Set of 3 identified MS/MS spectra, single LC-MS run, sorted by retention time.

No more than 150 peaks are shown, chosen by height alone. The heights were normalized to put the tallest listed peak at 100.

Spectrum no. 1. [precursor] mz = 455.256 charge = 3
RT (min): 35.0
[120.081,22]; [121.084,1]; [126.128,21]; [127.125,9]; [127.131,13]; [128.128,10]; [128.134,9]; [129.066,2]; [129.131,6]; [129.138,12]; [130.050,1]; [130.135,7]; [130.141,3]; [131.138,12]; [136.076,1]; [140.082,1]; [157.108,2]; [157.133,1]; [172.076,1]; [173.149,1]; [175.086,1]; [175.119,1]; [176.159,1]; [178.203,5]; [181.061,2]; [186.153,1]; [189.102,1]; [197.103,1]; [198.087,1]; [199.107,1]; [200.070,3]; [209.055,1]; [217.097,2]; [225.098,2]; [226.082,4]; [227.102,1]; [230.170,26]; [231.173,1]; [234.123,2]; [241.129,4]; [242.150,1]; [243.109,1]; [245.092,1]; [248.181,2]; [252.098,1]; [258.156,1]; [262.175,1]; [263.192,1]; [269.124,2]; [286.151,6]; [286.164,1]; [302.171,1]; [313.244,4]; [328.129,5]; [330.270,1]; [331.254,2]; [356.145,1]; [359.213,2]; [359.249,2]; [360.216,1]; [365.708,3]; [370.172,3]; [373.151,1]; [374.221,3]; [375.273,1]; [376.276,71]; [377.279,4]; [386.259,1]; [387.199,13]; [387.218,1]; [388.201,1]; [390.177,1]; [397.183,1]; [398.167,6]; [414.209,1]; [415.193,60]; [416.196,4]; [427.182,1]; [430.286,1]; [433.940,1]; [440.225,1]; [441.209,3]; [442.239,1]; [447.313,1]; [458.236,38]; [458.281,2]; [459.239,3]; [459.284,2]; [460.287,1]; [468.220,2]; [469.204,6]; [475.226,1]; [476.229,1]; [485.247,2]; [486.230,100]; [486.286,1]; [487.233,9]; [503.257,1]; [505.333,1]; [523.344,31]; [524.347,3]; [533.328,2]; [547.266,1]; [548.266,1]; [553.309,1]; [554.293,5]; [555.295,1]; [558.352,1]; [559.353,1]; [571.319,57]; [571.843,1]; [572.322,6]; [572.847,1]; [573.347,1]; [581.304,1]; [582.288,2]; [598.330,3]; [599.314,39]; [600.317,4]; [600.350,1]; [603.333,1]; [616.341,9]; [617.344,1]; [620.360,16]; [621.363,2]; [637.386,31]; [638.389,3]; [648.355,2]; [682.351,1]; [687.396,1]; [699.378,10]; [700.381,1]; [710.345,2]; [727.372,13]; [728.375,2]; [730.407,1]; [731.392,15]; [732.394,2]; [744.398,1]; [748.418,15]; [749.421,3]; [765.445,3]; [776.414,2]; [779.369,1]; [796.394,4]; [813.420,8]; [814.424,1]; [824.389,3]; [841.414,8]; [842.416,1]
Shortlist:
#1 REEAIQNFK[+229.1629] 0.99
Peak identities: 376.276 y1, 523.344 y2, 262.175 y2^2, 637.386 y3, 765.445 y4, 286.151 b2, 415.193 b3, 486.230 b4, 599.314 b5, 727.372 b6, 841.414 b7, 359.249 y1-NH3, 505.333 y2-H2O, 620.360 y3-NH3, 748.418 y4-NH3, 269.124 b2-NH3, 397.183 b3-H2O, 398.167 b3-NH3, 468.220 b4-H2O, 469.204 b4-NH3, 581.304 b5-H2O, 582.288 b5-NH3, 710.345 b6-NH3, 824.389 b7-NH3, 258.156 a2, 387.199 a3, 458.236 a4, 571.319 a5, 699.378 a6, 813.420 a7, 242.150 internal-IQ, 243.109 internal-QN, 390.177 internal-QNF, 120.081 Imm-F, 230.170 tag ion, 126.128 reporter, 127.125 reporter, 127.131 reporter, 128.128 reporter, 128.134 reporter, 129.131 reporter, 129.138 reporter, 130.135 reporter, 130.141 reporter, 131.138 reporter, 121.084 Imm-F iso1, 231.173 tag ion iso1, 377.279 y1 iso1, 388.201 a3 iso1, 416.196 b3 iso1, 459.239 a4 iso1, 487.233 b4 iso1, 524.347 y2 iso1, 572.322 a5 iso1, 600.317 b5 iso1, 621.363 y3-NH3 iso1, 638.389 y3 iso1, 700.381 a6 iso1, 728.375 b6 iso1, 749.421 y4-NH3 iso1, 814.424 a7 iso1, 842.416 b7 iso1

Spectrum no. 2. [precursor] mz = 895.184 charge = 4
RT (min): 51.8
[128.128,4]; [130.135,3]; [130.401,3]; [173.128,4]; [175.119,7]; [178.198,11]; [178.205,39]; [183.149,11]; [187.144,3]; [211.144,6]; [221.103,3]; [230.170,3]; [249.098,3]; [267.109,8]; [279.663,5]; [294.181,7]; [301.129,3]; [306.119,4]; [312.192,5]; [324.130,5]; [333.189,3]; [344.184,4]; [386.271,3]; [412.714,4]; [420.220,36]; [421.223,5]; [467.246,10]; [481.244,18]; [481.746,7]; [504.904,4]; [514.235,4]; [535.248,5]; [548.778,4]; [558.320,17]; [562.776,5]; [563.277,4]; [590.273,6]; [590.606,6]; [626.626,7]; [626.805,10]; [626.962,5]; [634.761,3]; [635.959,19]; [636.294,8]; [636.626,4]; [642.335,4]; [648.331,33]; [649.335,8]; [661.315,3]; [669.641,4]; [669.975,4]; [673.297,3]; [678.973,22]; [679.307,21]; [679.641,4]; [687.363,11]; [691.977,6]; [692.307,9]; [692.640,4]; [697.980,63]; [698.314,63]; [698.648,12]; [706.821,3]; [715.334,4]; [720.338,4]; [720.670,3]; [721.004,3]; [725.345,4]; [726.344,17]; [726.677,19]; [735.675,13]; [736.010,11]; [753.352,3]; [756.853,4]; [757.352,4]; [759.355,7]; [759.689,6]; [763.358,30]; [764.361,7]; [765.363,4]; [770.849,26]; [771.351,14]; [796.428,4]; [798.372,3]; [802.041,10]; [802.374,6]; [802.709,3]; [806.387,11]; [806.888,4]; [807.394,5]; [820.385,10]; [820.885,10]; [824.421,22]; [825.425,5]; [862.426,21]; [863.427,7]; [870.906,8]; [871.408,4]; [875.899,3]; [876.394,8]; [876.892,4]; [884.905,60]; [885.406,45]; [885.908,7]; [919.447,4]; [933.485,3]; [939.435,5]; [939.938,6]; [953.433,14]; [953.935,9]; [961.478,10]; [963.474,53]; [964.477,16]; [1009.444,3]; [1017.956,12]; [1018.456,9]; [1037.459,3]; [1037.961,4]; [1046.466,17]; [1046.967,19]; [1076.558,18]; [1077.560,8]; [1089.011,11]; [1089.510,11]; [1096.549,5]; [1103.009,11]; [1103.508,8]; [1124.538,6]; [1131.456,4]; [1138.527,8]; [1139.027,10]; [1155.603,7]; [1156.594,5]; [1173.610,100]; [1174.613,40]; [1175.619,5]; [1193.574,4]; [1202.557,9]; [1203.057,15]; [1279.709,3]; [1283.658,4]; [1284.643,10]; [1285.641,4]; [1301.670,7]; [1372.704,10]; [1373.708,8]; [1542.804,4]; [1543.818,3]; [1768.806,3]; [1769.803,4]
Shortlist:
#1 [+229.1629]-RGDEHHYQC[+57.0215]QVEHEGLAQPLTVDLDSSAR isolated at M+1 0.99
Peak identities: 175.119 y1, 333.189 y3, 420.220 y4, 535.248 y5, 648.331 y6, 763.358 y7, 862.426 y8, 963.474 y9, 1076.558 y10, 1173.610 y11, 1301.670 y12, 1372.704 y13, 1542.804 y15, 386.271 b1, 558.320 b3, 279.663 b3^2, 687.363 b4, 344.184 b4^2, 824.421 b5, 412.714 b5^2, 961.478 b6, 481.244 b6^2, 1124.538 b7, 562.776 b7^2, 626.805 b8^2, 706.821 b9^2, 770.849 b10^2, 514.235 b10^3, 820.385 b11^2, 1768.806 b12, 884.905 b12^2, 590.273 b12^3, 953.433 b13^2, 635.959 b13^3, 1017.956 b14^2, 678.973 b14^3, 1046.466 b15^2, 697.980 b15^3, 1103.009 b16^2, 735.675 b16^3, 1138.527 b17^2, 759.355 b17^3, 1202.557 b18^2, 802.041 b18^3, 1155.603 y11-H2O, 1283.658 y12-H2O, 1284.643 y12-NH3, 642.335 y12-H2O^2, 875.899 b12-H2O^2, 876.394 b12-NH3^2, 1009.444 b14-NH3^2, 1037.459 b15-H2O^2, 796.428 a5, 933.485 a6, 1096.549 a7, 183.149 internal-PL-CO, 211.144 internal-PL, 249.098 internal-EH-H2O, 267.109 internal-EH, 294.181 internal-PLT-H2O, 301.129 internal-HY, 306.119 internal-HEG-H2O, 312.192 internal-PLT, 324.130 internal-HEG, 230.170 tag ion, 128.128 reporter, 130.135 reporter, 421.223 y4 iso1, 481.746 b6^2 iso1, 563.277 b7^2 iso1, 590.606 b12^3 iso1, 636.294 b13^3 iso1, 636.626 b13^3 iso2, 649.335 y6 iso1, 679.307 b14^3 iso1, 679.641 b14^3 iso2, 698.314 b15^3 iso1, 698.648 b15^3 iso2, 736.010 b16^3 iso1, 759.689 b17^3 iso1, 764.361 y7 iso1, 765.363 y7 iso2, 771.351 b10^2 iso1, 802.374 b18^3 iso1, 802.709 b18^3 iso2, 820.885 b11^2 iso1, 825.425 b5 iso1, 863.427 y8 iso1, 876.892 b12-NH3^2 iso1, 885.406 b12^2 iso1, 885.908 b12^2 iso2, 953.935 b13^2 iso1, 964.477 y9 iso1, 1018.456 b14^2 iso1, 1037.961 b15-H2O^2 iso1, 1046.967 b15^2 iso1, 1077.560 y10 iso1, 1103.508 b16^2 iso1, 1139.027 b17^2 iso1, 1174.613 y11 iso1, 1175.619 y11 iso2, 1203.057 b18^2 iso1, 1285.641 y12-NH3 iso1, 1373.708 y13 iso1, 1543.818 y15 iso1, 1769.803 b12 iso1

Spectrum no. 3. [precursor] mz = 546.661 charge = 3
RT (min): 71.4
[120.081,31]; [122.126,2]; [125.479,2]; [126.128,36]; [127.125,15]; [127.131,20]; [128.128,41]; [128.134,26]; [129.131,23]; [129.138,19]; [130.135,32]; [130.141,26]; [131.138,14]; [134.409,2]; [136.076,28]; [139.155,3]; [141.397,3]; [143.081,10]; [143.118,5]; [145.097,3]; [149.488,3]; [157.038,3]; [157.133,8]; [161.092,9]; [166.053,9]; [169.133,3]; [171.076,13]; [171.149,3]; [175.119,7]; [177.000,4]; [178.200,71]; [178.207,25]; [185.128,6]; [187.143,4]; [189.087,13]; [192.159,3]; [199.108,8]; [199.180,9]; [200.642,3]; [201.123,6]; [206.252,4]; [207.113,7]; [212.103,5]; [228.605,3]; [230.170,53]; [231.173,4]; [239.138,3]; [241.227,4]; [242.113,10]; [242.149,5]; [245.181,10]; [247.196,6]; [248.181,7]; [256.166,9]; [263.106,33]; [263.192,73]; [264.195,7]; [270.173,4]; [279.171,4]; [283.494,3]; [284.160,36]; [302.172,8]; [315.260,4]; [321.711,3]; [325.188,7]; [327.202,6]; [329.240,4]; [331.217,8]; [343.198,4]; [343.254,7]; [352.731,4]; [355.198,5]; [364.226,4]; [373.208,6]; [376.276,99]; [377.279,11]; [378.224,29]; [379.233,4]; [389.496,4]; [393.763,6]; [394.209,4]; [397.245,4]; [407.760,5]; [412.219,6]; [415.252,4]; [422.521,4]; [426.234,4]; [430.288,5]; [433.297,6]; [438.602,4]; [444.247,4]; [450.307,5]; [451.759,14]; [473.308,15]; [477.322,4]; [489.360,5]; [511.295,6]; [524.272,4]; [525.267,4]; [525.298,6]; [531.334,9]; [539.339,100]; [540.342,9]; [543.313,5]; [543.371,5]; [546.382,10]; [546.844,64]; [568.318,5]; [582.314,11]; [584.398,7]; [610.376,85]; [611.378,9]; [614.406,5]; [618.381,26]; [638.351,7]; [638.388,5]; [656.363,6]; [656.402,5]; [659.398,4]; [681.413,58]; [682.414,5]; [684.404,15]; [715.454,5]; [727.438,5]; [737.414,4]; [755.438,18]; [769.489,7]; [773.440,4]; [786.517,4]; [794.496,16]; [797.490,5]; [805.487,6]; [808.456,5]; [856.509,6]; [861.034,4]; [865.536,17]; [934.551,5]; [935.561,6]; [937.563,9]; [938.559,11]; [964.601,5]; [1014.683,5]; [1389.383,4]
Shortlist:
#1 STLISTAVALAAYK[+229.1629] 0.99
Peak identities: 376.276 y1, 539.339 y2, 270.173 y2^2, 610.376 y3, 681.413 y4, 794.496 y5, 865.536 y6, 964.601 y7, 189.087 b2, 302.172 b3, 415.252 b4, 773.440 b8, 171.076 b2-H2O, 284.160 b3-H2O, 397.245 b4-H2O, 656.363 b7-H2O, 161.092 a2, 242.149 internal-AVA, 256.166 internal-ALA, 327.202 internal-ALAA, 343.198 internal-TAVA, 373.208 internal-ISTA, 136.076 Imm-Y, 230.170 tag ion, 126.128 reporter, 127.125 reporter, 127.131 reporter, 128.128 reporter, 128.134 reporter, 129.131 reporter, 129.138 reporter, 130.135 reporter, 130.141 reporter, 131.138 reporter, 231.173 tag ion iso1, 377.279 y1 iso1, 540.342 y2 iso1, 611.378 y3 iso1, 682.414 y4 iso1

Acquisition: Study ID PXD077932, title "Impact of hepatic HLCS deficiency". Sample source (organism): Mus musculus. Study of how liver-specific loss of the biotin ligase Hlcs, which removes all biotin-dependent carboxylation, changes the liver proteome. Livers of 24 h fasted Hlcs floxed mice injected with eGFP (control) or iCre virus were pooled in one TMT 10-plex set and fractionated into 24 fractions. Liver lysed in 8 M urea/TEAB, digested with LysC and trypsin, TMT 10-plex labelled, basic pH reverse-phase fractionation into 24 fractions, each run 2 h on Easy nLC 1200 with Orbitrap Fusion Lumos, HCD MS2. Protease for the digest: trypsin. The spectra come from Orbitrap Fusion Lumos, and fragmentation was by HCD.